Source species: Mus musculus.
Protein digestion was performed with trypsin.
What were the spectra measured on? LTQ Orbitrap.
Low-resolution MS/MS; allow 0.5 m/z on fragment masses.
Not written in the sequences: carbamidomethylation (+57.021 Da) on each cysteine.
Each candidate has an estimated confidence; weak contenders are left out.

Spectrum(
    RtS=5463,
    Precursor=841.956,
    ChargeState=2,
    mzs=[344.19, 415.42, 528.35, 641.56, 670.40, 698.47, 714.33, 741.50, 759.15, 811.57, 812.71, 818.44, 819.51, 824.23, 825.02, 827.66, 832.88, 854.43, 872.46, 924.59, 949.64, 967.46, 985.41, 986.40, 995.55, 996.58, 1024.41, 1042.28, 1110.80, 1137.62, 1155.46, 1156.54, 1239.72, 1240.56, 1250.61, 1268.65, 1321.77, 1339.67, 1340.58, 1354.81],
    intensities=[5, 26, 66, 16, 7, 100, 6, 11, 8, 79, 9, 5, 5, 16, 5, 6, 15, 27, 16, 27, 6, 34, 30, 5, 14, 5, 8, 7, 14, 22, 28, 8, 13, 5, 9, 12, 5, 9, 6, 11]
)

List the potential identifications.
GLGTDEDAIIGILAYR[Label:13C(6)]
Reliability: near certain, 99%
Next best: nothing close

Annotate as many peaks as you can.
344.19	y2
415.42	y3
528.35	y4
641.56	y5
670.40	b7-H2O
698.47	y6
741.50	b8-H2O
759.15	b8
811.57	y7
812.71	y7 isotope
832.88	parent-H2O++
854.43	b9-H2O
872.46	b9
924.59	y8
967.46	b10-H2O
985.41	b10
986.40	b10 isotope
995.55	y9
996.58	y9 isotope
1024.41	b11-H2O
1042.28	b11
1110.80	y10
1137.62	b12-H2O
1155.46	b12
1156.54	b12 isotope
1239.72	y11
1240.56	y11 isotope
1250.61	b13-H2O
1268.65	b13
1321.77	b14-H2O
1339.67	b14
1340.58	b14 isotope
1354.81	y12

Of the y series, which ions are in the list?
y2, y3, y4, y5, y6, y7, y8, y9, y10, y11 and y12.

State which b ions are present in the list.
b8, b9, b10, b11, b12, b13 and b14.